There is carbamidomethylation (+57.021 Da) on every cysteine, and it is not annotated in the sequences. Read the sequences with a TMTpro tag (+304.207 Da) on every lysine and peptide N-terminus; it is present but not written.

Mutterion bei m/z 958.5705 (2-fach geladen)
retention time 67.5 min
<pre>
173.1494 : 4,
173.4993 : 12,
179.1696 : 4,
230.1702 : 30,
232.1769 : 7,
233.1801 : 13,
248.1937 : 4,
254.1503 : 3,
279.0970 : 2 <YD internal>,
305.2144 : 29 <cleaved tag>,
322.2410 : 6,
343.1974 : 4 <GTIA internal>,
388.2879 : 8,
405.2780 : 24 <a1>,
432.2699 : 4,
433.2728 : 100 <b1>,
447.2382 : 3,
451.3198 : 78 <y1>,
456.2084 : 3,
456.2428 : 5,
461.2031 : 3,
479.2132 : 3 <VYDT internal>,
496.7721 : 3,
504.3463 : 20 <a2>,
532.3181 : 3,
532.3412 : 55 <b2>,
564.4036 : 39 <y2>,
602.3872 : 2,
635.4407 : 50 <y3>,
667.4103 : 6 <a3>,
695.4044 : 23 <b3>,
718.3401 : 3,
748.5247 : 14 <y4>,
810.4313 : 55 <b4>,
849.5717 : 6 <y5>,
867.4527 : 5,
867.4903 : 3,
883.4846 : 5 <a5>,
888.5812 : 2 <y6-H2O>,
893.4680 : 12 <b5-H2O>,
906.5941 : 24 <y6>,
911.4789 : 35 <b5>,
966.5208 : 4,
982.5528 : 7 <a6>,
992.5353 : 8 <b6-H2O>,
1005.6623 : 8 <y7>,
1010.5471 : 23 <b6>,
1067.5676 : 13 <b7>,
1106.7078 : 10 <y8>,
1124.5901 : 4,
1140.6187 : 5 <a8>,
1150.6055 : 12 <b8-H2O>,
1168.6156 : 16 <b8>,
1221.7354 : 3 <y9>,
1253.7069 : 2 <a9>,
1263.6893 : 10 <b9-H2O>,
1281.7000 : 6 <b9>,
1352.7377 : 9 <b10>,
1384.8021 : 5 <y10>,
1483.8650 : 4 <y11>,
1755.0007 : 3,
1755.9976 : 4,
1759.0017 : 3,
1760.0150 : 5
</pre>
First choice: QVYDTVGTIALK
Probability: 99%
Mods: only the fixed ones; Elemental formula: C75[13C]14H148N16[15N]4O25; Theoretical neutral mass: 1915.1276 Da; Mass error: -0.6 ppm; Backbone bonds with an ion: 11 of 11; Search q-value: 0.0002; Observed mass: 1915.126 Da; Residues the ladder does not order: none

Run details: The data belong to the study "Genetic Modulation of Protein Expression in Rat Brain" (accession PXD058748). Species sampled: Rattus norvegicus. The enzyme used for digestion was trypsin. MS instrument: Orbitrap Fusion | fragmentation: HCD.